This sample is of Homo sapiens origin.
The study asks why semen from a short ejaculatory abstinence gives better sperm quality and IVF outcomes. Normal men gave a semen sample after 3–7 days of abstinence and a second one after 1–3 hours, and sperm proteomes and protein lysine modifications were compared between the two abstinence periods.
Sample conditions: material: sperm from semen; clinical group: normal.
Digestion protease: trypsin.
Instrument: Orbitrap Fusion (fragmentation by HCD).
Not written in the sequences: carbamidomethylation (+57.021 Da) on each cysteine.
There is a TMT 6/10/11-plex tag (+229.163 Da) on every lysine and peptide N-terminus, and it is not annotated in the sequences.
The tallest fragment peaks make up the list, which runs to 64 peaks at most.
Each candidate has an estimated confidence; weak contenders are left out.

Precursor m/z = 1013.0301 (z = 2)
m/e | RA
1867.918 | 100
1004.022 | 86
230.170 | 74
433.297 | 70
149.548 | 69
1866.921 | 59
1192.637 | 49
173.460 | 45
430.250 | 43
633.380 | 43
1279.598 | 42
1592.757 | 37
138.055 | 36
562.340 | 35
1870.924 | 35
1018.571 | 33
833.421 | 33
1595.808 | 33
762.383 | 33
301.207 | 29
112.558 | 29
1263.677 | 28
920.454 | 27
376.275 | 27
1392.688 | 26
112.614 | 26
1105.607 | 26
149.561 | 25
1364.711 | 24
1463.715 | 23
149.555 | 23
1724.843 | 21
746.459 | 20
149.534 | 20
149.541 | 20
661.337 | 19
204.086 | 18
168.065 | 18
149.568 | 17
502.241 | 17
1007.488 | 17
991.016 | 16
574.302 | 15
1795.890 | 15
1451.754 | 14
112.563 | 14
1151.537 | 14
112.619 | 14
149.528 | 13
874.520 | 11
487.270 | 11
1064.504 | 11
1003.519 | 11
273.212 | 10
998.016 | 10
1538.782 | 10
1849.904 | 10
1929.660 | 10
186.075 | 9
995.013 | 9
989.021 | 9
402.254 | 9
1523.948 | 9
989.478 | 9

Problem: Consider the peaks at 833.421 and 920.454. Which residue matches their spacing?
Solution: The interval measures 87.033 and matches serine (S), residue mass 87.032.

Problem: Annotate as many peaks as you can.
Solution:
376.275	y1+
433.297	y2+
562.340	y3+
633.380	y4+
746.459	y5+
874.520	y6+
1018.571	y8+
1105.607	y9+
1192.637	y10+
1263.677	y11+
1364.711	y12+
1451.754	y13+
1538.782	y14+
1595.808	y15+
1724.843	y16+
301.207	b1+
430.250	b2+
487.270	b3+
574.302	b4+
661.337	b5+
762.383	b6+
833.421	b7+
920.454	b8+
1007.488	b9+
1064.504	b10+
1151.537	b11+
1279.598	b12+
1392.688	b13+
1463.715	b14+
1592.757	b15+
989.478	b9-H2O+
273.212	a1+
402.254	a2+
1004.022	precursor-H2O++
230.170	cleaved tag

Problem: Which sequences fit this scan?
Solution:
1. AEGSSTASSGSQLAEGK - almost certain, 99%

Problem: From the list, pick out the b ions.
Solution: b1, b2, b3, b4, b5, b6, b7, b8, b9, b10, b11, b12, b13, b14 and b15.

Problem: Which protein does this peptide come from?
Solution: Constitutive coactivator of PPAR-gamma-like protein 1 (FAM120A, Q9NZB2), residues 503 to 519.